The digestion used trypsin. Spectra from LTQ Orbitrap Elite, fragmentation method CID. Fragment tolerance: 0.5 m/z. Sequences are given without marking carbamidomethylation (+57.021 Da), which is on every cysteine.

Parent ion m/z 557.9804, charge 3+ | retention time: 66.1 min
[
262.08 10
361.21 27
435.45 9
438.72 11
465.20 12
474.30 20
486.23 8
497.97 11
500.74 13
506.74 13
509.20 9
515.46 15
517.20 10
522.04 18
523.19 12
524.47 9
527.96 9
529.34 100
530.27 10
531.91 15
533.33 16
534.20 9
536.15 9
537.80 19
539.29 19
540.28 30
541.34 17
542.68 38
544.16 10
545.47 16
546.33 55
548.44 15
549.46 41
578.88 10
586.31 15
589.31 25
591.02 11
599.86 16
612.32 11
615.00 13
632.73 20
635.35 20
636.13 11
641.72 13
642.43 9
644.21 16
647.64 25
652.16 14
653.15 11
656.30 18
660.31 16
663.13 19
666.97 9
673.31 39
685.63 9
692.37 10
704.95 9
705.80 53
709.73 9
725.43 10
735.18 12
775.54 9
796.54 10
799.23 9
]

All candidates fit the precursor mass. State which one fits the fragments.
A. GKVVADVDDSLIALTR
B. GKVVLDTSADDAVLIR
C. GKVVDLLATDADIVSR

Option C.

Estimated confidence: firm, 99%
Identified fragments: 705.80: b14++; 542.68: b11++; 361.21: y3; 589.31: y5; 474.30: y4 or y9++; 660.31: y6; 599.86: b12++; 506.74: b10++; 612.32: b6; 438.72: y8++; 725.43: b7; 262.08: y2; 796.54: b8; 775.54: y7